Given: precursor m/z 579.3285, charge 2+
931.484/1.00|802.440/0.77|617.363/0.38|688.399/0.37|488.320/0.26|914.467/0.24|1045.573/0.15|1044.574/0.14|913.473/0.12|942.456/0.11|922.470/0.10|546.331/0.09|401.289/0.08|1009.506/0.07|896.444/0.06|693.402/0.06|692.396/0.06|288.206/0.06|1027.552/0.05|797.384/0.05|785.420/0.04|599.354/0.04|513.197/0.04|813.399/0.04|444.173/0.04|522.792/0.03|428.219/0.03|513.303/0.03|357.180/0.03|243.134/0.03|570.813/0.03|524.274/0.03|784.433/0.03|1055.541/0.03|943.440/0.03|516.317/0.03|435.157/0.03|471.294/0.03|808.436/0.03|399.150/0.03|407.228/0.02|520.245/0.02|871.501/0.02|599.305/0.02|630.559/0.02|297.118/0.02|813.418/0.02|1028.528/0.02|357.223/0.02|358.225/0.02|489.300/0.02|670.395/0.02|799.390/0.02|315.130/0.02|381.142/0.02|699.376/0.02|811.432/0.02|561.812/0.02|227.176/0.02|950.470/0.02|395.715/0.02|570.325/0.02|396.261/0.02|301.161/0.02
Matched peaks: {"y2": 288.206, "y3": 401.289, "y4": 488.320, "y5": 617.363, "y6": 688.399, "y7": 802.440, "y8": 931.484, "y9": 1044.574, "y9^2": 522.792, "b2": 227.176, "y4-NH3": 471.294, "y5-H2O": 599.354, "y6-H2O": 670.395, "y7-H2O": 784.433, "y7-NH3": 785.420, "y8-H2O": 913.473, "y8-NH3": 914.467, "y9-NH3": 1027.552, "b5-NH3": 524.274, "precursor-H2O^2": 570.325, "precursor-NH3^2": 570.813, "int(LE)": 243.134, "int(ENA-H2O)": 297.118, "int(ENA)": 315.130, "int(LEN)": 357.180, "int(ENAE)": 444.173, "y9 M+1": 1045.573}
Candidate: LLENAESLLR - almost certain, 99%
Mods: none | Calculated mass: 1156.6452 Da | Mass error: -2.4 ppm | Explained intensity: 75% | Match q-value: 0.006 | Measured neutral mass: 1156.642 Da | Residues the ladder does not order: L9-R10

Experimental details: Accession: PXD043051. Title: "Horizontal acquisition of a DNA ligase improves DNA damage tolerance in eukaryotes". Sample: Adineta vaga. The digestion used trypsin. Spectra from timsTOF Pro.